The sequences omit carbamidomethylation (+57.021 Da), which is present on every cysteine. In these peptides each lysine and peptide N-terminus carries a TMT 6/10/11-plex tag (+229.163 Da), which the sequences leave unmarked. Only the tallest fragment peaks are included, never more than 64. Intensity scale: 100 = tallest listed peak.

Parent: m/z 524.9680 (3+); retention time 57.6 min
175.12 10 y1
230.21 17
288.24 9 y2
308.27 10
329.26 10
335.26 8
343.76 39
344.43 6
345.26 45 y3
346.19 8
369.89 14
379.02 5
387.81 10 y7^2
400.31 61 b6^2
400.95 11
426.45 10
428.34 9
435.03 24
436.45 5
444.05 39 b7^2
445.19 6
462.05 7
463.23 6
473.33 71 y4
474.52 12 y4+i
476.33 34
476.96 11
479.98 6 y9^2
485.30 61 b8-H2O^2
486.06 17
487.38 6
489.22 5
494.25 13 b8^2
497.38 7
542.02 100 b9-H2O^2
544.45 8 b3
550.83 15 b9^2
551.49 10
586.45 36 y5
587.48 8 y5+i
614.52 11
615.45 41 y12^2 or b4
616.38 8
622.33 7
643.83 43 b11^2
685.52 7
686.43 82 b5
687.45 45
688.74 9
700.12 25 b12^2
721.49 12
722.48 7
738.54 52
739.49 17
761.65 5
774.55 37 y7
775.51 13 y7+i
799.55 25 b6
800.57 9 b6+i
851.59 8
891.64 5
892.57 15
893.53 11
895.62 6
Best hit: NAEAAISTLQGLR
P(correct): 0.99
Other contenders: none
Molecular formula: C64[13C]4H118N19[15N]O22 | Share of listed intensity explained: 61% | Cleavages seen: 10 of 12 | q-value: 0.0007 | Precursor neutral mass: 1571.882 Da

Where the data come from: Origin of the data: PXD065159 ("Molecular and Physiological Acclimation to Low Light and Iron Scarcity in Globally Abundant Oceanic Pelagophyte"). Species sampled: Pelagomonas calceolata. Experimental condition: strain: CCMP1756; material: cells; medium: Aquil synthetic seawater; mixed conditions: iron replete, deplete and resupply at high and low light, day and night, plus pooled reference; fraction: 3. Protein cleavage by trypsin. The fragmentation method was CID, and the measurements were made on LTQ Orbitrap Velos. Fragments were measured at unit resolution, so match them within 0.5 m/z.